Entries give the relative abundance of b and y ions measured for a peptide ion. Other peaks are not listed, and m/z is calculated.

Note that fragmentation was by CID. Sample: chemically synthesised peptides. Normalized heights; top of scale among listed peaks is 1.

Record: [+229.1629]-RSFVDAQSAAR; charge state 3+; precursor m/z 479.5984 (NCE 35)
• 159.100 = 0.030 "y3^2"
• 175.119 = 0.070 "y1"
• 193.639 = 0.020 "b1^2"
• 202.616 = 0.020 "y4^2"
• 237.155 = 0.030 "b2^2"
• 246.156 = 0.020 "y2"
• 266.646 = 0.020 "y5^2"
• 302.164 = 0.010 "y6^2"
• 310.690 = 0.050 "b3^2"
• 317.193 = 0.030 "y3"
• 359.678 = 0.060 "y7^2"
• 386.271 = 0.040 "b1"
• 404.225 = 0.190 "y4"
• 409.212 = 0.050 "y8^2"
• 417.737 = 1.000 "b5^2"
• 453.256 = 0.140 "b6^2"
• 473.303 = 0.170 "b2"
• 517.285 = 0.130 "b7^2"
• 526.262 = 0.050 "y10^2"
• 532.284 = 0.130 "y5"
• 560.801 = 0.220 "b8^2"
• 596.320 = 0.220 "b9^2"
• 603.321 = 0.800 "y6"
• 620.372 = 0.020 "b3"
• 631.838 = 0.260 "b10^2"
• 718.348 = 0.110 "y7"
• 719.440 = 0.050 "b4"
• 817.416 = 0.060 "y8"
• 834.467 = 0.020 "b5"
• 905.504 = 0.010 "b6"
• 964.485 = 0.020 "y9"

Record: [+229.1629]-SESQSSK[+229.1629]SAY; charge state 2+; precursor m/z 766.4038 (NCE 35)
• 317.202 = 0.090 "b1"
• 340.150 = 0.010 "y3"
• 392.724 = 0.030 "y5^2"
• 446.245 = 0.200 "b2"
• 500.269 = 0.070 "y7^2"
• 533.277 = 0.090 "b3"
• 543.785 = 0.040 "y8^2"
• 596.832 = 0.410 "b7^2"
• 608.306 = 0.050 "y9^2"
• 640.348 = 0.420 "b8^2"
• 661.335 = 0.200 "b4"
• 675.867 = 0.770 "b9^2"
• 697.408 = 0.060 "y4"
• 748.367 = 1.000 "b5"
• 784.440 = 0.080 "y5"
• 835.399 = 0.020 "b6"
• 871.472 = 0.110 "y6"
• 999.531 = 0.040 "y7"
• 1086.563 = 0.240 "y8"
• 1215.605 = 0.080 "y9"

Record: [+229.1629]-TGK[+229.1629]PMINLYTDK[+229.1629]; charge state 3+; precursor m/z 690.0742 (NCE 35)
• 331.218 = 0.040 "b1"
• 373.252 = 0.130 "b3^2"
• 376.276 = 0.490 "y1"
• 388.239 = 0.010 "b2"
• 421.779 = 0.020 "b4^2"
• 487.299 = 0.290 "b5^2"
• 491.303 = 0.130 "y2"
• 543.841 = 0.340 "b6^2"
• 548.316 = 0.010 "y7^2"
• 592.350 = 0.390 "y3"
• 600.862 = 0.880 "b7^2"
• 657.404 = 1.000 "b8^2"
• 662.363 = 0.060 "y9^2"
• 738.936 = 0.280 "b9^2"
• 745.497 = 0.080 "b3"
• 755.414 = 0.430 "y4"
• 789.460 = 0.080 "b10^2"
• 846.973 = 0.420 "b11^2"
• 868.498 = 0.150 "y5"
• 869.502 = 0.180 "y11^2"
• 973.591 = 0.020 "b5"
• 982.541 = 0.180 "y6"
• 1086.675 = 0.030 "b6"
• 1095.625 = 0.050 "y7"
• 1200.718 = 0.010 "b7"
• 1313.802 = 0.010 "b8"
• 1323.718 = 0.080 "y9"
• 1476.865 = 0.010 "b9"

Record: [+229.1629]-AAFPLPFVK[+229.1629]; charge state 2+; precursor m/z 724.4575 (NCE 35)
• 301.207 = 0.200 "b1"
• 360.236 = 0.020 "y4^2"
• 372.244 = 0.450 "b2"
• 376.276 = 0.280 "y1"
• 475.344 = 0.200 "y2"
• 519.313 = 0.750 "b3"
• 538.839 = 0.020 "y7^2"
• 616.366 = 0.080 "b4"
• 622.413 = 0.060 "y3"
• 719.465 = 0.040 "y4"
• 729.450 = 0.190 "b5"
• 832.549 = 0.070 "y5"
• 929.602 = 1.000 "y6"
• 973.571 = 0.070 "b7"
• 1072.639 = 0.100 "b8"
• 1076.671 = 0.190 "y7"
• 1147.708 = 0.120 "y8"

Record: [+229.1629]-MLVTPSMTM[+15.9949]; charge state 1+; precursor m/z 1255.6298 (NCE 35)
• 361.211 = 0.050 "b1"
• 474.295 = 0.250 "b2"
• 573.363 = 0.500 "b3"
• 582.226 = 0.120 "y5"
• 674.411 = 1.000 "b4"
• 683.274 = 0.080 "y6"
• 858.496 = 0.130 "b6"
• 895.426 = 0.030 "y8"
• 989.536 = 0.320 "b7"
• 1090.584 = 0.500 "b8"

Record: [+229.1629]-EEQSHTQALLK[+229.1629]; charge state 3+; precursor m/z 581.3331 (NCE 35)
• 301.726 = 0.050 "y3^2"
• 337.244 = 0.040 "y4^2"
• 359.213 = 0.050 "b1"
• 401.273 = 0.010 "y5^2"
• 420.706 = 0.090 "b5^2"
• 451.797 = 0.030 "y6^2"
• 471.230 = 0.420 "b6^2"
• 488.255 = 0.130 "b2"
• 489.360 = 1.000 "y2"
• 520.327 = 0.050 "y7^2"
• 535.259 = 0.190 "b7^2"
• 563.843 = 0.050 "y8^2"
• 570.778 = 0.210 "b8^2"
• 602.444 = 0.710 "y3"
• 616.314 = 0.150 "b3"
• 627.320 = 0.480 "b9^2"
• 627.872 = 0.580 "y9^2"
• 673.481 = 0.730 "y4"
• 683.862 = 0.170 "b10^2"
• 692.393 = 0.050 "y10^2"
• 703.346 = 0.260 "b4"
• 801.540 = 0.290 "y5"
• 840.405 = 0.220 "b5"
• 902.587 = 0.160 "y6"
• 941.453 = 0.050 "b6"

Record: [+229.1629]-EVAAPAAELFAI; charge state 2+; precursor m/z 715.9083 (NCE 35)
• 592.334 = 0.200 "y5"
• 600.355 = 1.000 "b4"
• 697.408 = 0.400 "b5"
• 831.461 = 0.600 "y8"
• 839.482 = 0.400 "b7"
• 968.525 = 0.800 "b8"
• 1081.609 = 0.600 "b9"

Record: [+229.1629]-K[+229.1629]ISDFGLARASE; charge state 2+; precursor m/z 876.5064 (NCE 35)
• 533.268 = 0.010 "y5"
• 553.834 = 0.050 "b6^2"
• 587.428 = 0.120 "b1"
• 610.376 = 0.040 "b7^2"
• 645.895 = 0.050 "b8^2"
• 646.352 = 0.040 "y6"
• 700.512 = 0.050 "b2"
• 703.373 = 0.140 "y7"
• 723.945 = 0.150 "b9^2"
• 759.464 = 0.040 "b10^2"
• 787.544 = 0.030 "b3"
• 802.980 = 0.100 "b11^2"
• 850.442 = 1.000 "y8"
• 902.571 = 0.890 "b4"
• 965.469 = 0.020 "y9"
• 1049.640 = 0.020 "b5"
• 1052.501 = 0.070 "y10"
• 1106.661 = 0.020 "b6"
• 1165.585 = 0.080 "y11"
• 1219.745 = 0.030 "b7"
• 1290.782 = 0.030 "b8"

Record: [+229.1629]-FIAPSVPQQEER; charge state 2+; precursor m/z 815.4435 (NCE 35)
• 304.162 = 0.045 "y2"
• 377.239 = 0.364 "b1"
• 490.323 = 0.500 "b2"
• 561.360 = 0.727 "b3"
• 745.445 = 0.091 "b5"
• 786.374 = 0.364 "y6"
• 844.513 = 0.273 "b6"
• 1069.624 = 1.000 "b8"
• 1140.564 = 0.545 "y10"
• 1253.648 = 0.318 "y11"
• 1326.725 = 0.091 "b10"
• 1455.768 = 0.136 "b11"

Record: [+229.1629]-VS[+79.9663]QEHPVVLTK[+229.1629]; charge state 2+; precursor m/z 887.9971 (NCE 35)
• 329.239 = 0.100 "b1"
• 376.276 = 0.310 "y1"
• 443.302 = 0.010 "y6^2"
• 445.702 = 0.020 "b5^2"
• 477.323 = 0.230 "y2"
• 496.237 = 0.100 "b2"
• 511.832 = 0.030 "y7^2"
• 543.763 = 0.040 "b7^2"
• 576.353 = 0.030 "y8^2"
• 590.407 = 0.250 "y3"
• 593.297 = 0.010 "b8^2"
• 624.296 = 0.030 "b3"
• 640.382 = 0.050 "y9^2"
• 689.476 = 0.210 "y4"
• 700.363 = 1.000 "b10^2"
• 723.881 = 0.090 "y10^2"
• 753.338 = 0.270 "b4"
• 788.544 = 0.120 "y5"
• 1022.656 = 0.370 "y7"
• 1086.518 = 0.060 "b7"
• 1151.699 = 0.120 "y8"
• 1185.587 = 0.080 "b8"
• 1279.757 = 0.100 "y9"
• 1298.671 = 0.060 "b9"
• 1399.718 = 0.030 "b10"
• 1446.755 = 0.030 "y10"

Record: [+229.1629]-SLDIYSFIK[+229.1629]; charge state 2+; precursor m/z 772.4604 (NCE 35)
• 317.202 = 0.090 "b1"
• 376.276 = 0.270 "y1"
• 430.286 = 0.080 "b2"
• 489.360 = 0.150 "y2"
• 545.313 = 1.000 "b3"
• 636.428 = 0.140 "y3"
• 658.397 = 0.250 "b4"
• 723.460 = 0.280 "y4"
• 821.461 = 0.200 "b5"
• 886.524 = 0.370 "y5"
• 908.493 = 0.110 "b6"
• 999.608 = 0.710 "y6"
• 1055.561 = 0.130 "b7"
• 1114.635 = 0.170 "y7"
• 1168.645 = 0.180 "b8"
• 1227.719 = 0.090 "y8"

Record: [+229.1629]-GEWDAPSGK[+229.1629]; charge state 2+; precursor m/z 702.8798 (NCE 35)
• 287.192 = 0.030 "b1"
• 376.276 = 0.070 "y1"
• 416.234 = 0.150 "b2"
• 433.297 = 0.060 "y2"
• 520.329 = 0.030 "y3"
• 602.314 = 0.090 "b3"
• 617.382 = 0.350 "y4"
• 688.419 = 0.930 "y5"
• 717.341 = 1.000 "b4"
• 788.378 = 0.220 "b5"
• 803.446 = 0.100 "y6"
• 885.430 = 0.010 "b6"
• 972.462 = 0.020 "b7"
• 989.525 = 0.100 "y7"
• 1029.484 = 0.030 "b8"
• 1118.568 = 0.030 "y8"

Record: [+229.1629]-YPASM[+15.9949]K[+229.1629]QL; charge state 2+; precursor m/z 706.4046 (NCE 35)
• 393.234 = 1.000 "b1"
• 510.291 = 0.200 "y7^2"
• 640.857 = 0.400 "b7^2"
• 1019.576 = 1.000 "y7"

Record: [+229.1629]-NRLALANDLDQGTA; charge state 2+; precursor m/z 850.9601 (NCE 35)
• 344.213 = 0.010 "b1"
• 376.183 = 0.010 "y4"
• 491.210 = 0.020 "y5"
• 491.803 = 0.020 "b7^2"
• 500.314 = 0.040 "b2"
• 549.317 = 0.350 "b8^2"
• 604.294 = 0.030 "y6"
• 605.859 = 0.050 "b9^2"
• 613.398 = 0.030 "b3"
• 663.372 = 1.000 "b10^2"
• 679.357 = 0.010 "y13^2"
• 684.435 = 0.050 "b4"
• 719.321 = 0.040 "y7"
• 727.402 = 0.140 "b11^2"
• 755.912 = 0.150 "b12^2"
• 797.519 = 0.230 "b5"
• 806.436 = 0.200 "b13^2"
• 833.364 = 0.150 "y8"
• 868.557 = 0.030 "b6"
• 982.600 = 0.030 "b7"
• 1097.626 = 0.120 "b8"
• 1210.711 = 0.030 "b9"
• 1325.737 = 0.060 "b10"
• 1357.707 = 0.020 "y13"
• 1453.796 = 0.010 "b11"